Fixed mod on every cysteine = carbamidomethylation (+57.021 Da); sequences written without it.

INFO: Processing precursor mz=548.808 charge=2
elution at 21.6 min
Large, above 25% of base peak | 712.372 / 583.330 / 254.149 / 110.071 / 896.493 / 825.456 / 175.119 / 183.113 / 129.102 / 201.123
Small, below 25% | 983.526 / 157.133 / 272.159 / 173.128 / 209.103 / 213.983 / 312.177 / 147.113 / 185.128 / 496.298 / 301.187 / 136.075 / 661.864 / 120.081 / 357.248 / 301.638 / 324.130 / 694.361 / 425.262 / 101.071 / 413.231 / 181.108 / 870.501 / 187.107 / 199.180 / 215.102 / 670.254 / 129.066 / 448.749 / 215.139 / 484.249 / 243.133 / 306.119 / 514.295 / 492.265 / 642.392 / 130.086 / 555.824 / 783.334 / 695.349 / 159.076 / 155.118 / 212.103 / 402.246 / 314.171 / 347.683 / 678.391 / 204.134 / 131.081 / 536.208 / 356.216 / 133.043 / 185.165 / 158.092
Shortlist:
1. LSAIESAIHR | 0.99
PTMs: none
Molecular formula: C47H81N15O15
Monoisotopic mass: 1095.6037 Da
Backbone bonds with an ion: 9 of 9
Neutral mass: 1095.601 Da
Matched peaks: 110.071 imm(H); 131.081 int. SA-CO; 157.133 int. AI-CO; 158.092 y1-NH3+; 159.076 int. SA; 173.128 a2+; 175.119 y1+; 183.113 b2-H2O+; 185.128 int. AI; 201.123 b2+; 215.139 int. IE-CO; 243.133 int. IE; 254.149 b3-H2O+; 272.159 b3+; 312.177 y2+; 314.171 int. AIE; 347.683 y6-H2O++; 413.231 y7++; 425.262 y3+; 448.749 y8++; 492.265 y9++; 496.298 y4+; 583.330 y5+; 694.361 y6-H2O+; 695.349 y6-NH3+; 712.372 y6+; 825.456 y7+; 896.493 y8+; 983.526 y9+

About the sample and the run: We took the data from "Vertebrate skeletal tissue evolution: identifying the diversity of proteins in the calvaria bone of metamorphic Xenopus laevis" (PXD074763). Source species: Xenopus laevis. Experimental condition: material: calvaria bone (frontoparietal); time: stage NF60 (metamorphic tadpole). Protease used: trypsin. Spectra from Q Exactive HF-X, fragmentation method HCD.